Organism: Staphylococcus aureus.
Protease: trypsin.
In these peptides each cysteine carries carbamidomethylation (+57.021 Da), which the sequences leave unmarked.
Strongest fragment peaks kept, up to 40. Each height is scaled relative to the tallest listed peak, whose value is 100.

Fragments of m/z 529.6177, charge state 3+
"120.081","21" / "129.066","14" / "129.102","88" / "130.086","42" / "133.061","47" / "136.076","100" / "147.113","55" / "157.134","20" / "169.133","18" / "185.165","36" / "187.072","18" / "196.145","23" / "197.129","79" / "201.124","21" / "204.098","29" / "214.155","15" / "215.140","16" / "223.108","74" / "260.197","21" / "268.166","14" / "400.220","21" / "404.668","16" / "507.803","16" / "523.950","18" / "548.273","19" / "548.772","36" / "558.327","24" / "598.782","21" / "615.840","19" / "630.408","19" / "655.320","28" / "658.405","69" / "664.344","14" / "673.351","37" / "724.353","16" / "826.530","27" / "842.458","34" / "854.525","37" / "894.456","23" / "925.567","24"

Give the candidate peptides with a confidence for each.
QIDDTLENRELIK - 99%

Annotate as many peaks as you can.
129.102 = y1-18, 130.086 = y1-17, 147.113 = y1, 214.155 = a2, 260.197 = y2, 507.803 = y8^2, 523.950 = prec-17^3, 558.327 = y9^2, 598.782 = b10-18^2, 615.840 = y10^2, 655.320 = b11-18^2, 664.344 = y11-18^2, 673.351 = y11^2

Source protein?
RNA-binding protein (SALFYP88_02164, A0A6J9USS2), residues 35 to 47; the same sequence is also encoded elsewhere (other genes: 3).

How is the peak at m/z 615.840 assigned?
The annotation at m/z 615.840 is y10^2, which stands for the last 10 residues (DTLENRELIK), charge 2+.

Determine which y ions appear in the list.
y1, y2, y8, y9, y10 and y11.

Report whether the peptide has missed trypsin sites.
1; cleavage was missed after R9.